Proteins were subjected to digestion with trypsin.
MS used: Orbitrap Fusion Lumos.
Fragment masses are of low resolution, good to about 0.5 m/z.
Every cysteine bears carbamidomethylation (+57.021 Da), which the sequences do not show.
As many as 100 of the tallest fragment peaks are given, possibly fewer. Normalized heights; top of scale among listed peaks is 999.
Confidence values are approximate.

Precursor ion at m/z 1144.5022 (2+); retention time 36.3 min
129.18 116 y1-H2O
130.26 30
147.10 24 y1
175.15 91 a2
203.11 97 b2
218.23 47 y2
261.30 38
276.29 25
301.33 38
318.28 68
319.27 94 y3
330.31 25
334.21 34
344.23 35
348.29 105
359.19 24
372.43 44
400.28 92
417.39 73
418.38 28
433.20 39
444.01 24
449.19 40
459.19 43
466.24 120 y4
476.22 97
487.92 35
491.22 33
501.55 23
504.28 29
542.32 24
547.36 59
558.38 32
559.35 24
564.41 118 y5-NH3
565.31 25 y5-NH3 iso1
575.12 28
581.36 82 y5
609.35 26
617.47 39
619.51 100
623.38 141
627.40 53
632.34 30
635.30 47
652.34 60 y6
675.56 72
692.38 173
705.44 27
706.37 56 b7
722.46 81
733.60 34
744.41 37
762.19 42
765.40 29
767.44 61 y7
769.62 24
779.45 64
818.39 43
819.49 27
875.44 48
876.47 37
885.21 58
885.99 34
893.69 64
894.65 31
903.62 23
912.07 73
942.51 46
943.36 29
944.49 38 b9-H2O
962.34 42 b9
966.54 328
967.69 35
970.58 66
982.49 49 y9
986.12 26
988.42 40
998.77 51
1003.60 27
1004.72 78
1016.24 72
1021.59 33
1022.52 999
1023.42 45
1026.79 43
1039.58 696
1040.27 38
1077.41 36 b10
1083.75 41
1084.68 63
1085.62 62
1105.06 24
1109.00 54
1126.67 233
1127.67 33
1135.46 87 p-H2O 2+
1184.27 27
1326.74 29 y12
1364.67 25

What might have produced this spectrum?
1) AMSDDDAKQDKTSQDADFTAK [confident]